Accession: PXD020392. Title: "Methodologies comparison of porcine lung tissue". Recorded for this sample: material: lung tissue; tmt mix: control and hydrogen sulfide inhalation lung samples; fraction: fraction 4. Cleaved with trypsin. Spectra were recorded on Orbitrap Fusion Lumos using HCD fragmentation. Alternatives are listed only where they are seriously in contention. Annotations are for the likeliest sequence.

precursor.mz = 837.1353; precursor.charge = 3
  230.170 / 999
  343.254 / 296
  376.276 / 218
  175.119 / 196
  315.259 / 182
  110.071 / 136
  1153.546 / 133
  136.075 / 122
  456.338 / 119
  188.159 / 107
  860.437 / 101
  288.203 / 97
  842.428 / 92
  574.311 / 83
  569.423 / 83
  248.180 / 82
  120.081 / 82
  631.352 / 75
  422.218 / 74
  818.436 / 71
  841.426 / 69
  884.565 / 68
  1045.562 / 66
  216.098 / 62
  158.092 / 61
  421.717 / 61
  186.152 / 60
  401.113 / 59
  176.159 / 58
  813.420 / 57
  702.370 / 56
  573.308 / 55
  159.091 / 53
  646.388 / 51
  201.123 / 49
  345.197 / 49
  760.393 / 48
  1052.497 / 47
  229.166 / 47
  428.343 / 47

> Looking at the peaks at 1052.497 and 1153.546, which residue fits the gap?
Here the gap is 101.049, a match for threonine (T) with its residue mass of 101.048.

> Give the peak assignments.
- whole tag, 230.170
- b1, 343.254
- y1, 175.119
- a1, 315.259
- y10, 1153.546
- imm Y, 136.075
- b2, 456.338
- b3, 569.423
- y6, 631.352
- b6, 884.565
- y1-NH3, 158.092
- y12 2+, 813.420
- y7, 760.393
- y9, 1052.497
- a2, 428.343

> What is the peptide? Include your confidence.
[+229.1629]-LILSLDK[+229.1629]DTYEETGLQGR (confident)

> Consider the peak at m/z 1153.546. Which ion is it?
mz=1153.546; ion=y10; description=the last 10 residues (TYEETGLQGR), charge 1+

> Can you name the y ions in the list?
y1, y6, y7, y9, y10 and y12.

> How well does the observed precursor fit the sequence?
The theoretical value, m/z 837.1353, yields a relative error of 0.0 ppm.

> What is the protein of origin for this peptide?
Uncharacterized protein (RPP40, A0A8D1UFC1), residues 141 to 158 (other genes whose proteins hold it: 11).